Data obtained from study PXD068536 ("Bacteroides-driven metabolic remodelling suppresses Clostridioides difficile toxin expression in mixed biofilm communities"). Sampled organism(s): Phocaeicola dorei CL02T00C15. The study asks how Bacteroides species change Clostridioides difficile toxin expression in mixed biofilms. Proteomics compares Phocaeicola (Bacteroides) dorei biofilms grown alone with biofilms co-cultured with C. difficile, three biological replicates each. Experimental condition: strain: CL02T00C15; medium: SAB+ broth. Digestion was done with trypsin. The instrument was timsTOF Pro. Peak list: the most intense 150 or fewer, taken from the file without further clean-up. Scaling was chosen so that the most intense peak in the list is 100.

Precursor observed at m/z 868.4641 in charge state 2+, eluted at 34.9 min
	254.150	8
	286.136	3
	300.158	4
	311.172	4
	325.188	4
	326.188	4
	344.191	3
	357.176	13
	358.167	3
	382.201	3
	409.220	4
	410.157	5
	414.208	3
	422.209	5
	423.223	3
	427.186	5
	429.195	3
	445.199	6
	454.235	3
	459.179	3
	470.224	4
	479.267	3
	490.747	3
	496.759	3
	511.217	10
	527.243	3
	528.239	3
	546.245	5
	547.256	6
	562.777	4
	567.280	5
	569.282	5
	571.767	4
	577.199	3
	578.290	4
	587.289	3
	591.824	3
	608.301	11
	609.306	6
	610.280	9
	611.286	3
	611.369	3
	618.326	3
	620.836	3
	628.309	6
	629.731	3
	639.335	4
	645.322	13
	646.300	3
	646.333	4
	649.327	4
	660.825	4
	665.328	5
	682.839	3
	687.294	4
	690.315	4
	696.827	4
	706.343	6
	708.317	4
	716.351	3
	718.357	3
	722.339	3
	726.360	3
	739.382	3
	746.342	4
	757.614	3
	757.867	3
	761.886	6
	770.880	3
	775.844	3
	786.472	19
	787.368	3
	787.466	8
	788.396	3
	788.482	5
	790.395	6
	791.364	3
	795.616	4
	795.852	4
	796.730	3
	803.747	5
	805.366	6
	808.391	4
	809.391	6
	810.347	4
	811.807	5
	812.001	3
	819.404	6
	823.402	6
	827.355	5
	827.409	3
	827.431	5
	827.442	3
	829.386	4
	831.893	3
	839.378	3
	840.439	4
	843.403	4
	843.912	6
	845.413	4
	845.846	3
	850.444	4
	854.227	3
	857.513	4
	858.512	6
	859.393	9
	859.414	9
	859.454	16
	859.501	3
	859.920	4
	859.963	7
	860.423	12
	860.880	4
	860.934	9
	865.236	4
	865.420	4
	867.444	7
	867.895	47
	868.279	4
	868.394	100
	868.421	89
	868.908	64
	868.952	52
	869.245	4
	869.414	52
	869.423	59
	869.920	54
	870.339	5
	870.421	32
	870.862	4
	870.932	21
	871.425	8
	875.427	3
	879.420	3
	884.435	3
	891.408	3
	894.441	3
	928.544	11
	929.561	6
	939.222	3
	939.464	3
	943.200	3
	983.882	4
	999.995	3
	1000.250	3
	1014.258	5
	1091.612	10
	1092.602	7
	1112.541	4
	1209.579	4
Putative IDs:
* QNTTTVYAAPGSTVVVK | probable
* NQTTTVYAAPGSTVVVK | outside chance
Two adjacent residues could be the other way round.
Mods: none; Chemical formula: C76H126N20O26; Intensity explained: 9%; Bonds covered: 6 of 16; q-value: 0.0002
Marked peaks (first sequence): 427.186 b4-H2O+, 445.199 b4+, 528.239 b5-H2O+, 546.245 b5+, 645.322 b6+, 786.472 y8+, 791.364 b7-NH3+, 808.391 b7+, 857.513 y9+, 859.454 p-H2O++, 859.963 p-H2O++ M+1, 879.420 b8+, 928.544 y10+, 1091.612 y11+